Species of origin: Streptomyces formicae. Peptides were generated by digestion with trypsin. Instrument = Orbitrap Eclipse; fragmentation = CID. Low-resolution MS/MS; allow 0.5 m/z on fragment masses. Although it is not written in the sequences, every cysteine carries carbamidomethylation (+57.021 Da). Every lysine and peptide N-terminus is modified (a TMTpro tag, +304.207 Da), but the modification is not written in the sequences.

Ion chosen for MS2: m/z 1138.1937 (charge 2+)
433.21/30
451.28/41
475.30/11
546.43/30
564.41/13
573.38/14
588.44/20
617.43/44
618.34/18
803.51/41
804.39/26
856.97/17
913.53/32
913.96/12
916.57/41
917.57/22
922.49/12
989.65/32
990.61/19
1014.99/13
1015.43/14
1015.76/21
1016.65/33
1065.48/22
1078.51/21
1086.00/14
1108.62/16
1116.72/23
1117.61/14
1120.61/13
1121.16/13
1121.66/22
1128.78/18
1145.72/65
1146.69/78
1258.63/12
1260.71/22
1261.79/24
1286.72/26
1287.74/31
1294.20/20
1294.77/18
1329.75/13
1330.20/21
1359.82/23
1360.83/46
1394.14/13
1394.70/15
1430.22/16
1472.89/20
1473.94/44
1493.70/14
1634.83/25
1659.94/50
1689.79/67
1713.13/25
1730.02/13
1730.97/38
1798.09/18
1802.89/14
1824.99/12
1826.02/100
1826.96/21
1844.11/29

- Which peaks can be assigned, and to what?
  y1: 451.28
y2: 564.41
y6: 989.65
y7: 1145.72
y7++: 573.38
y8: 1260.71
y9: 1359.82
y10: 1472.89
y12: 1730.02
b1: 433.21
b3: 617.43
b4: 803.51
b5: 916.57
b6: 1015.76
b8: 1286.72
b13: 1824.99
b2 or y2-H2O: 546.43
b13++ or y13-H2O++: 913.53
b3 13C: 618.34
b4 13C: 804.39
b5 13C: 917.57
y6 13C: 990.61

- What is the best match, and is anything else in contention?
  QLAWLVDRPNTLIK (high)

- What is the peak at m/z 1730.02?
  m/z 1730.02: y12, the last 12 residues (AWLVDRPNTLIK), charge 1+.

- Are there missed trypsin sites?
  None.